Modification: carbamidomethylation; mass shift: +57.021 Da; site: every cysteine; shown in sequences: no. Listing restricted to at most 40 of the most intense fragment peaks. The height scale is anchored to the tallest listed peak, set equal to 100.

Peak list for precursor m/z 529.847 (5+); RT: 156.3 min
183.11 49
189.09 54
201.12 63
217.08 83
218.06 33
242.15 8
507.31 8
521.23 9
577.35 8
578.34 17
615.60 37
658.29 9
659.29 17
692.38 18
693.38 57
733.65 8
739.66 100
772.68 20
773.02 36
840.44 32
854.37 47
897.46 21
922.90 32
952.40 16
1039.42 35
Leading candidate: LSEVGALMHTETISHSYMHCWR (0.90)
Mods: only the fixed ones
Molecular formula: C114H173N33O34S3
Calculated mass: 2644.1985 Da
Backbone bonds with an ion: 10 of 21
Source protein: Isoleucine--tRNA ligase (ileS, Q88Q92)
Protein positions: 385-406
Protein's organism: Pseudomonas putida
Precursor neutral mass: 2644.199 Da
Peaks accounted for: 521.23 y3, 658.29 y4, 952.40 y6, 1039.42 y7, 854.37 y13^2, 922.90 y14^2, 615.60 y14^3, 659.29 y15^3, 739.66 y18^3, 772.68 y19^3, 201.12 b2, 183.11 b2-H2O, 189.09 int SE-CO, 217.08 int SE, 242.15 int GAL, 773.02 y19^3 isotope

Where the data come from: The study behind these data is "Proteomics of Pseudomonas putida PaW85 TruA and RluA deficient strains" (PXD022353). The biological material was derived from Pseudomonas putida KT2440. Experimental condition: strain: PaW85 (KT2440 isogenic); material: whole cells; genotype: truA deletion; medium: M9 glucose + casamino acids; time: mid-log phase. Proteolysis: trypsin. Spectra from LTQ Orbitrap XL.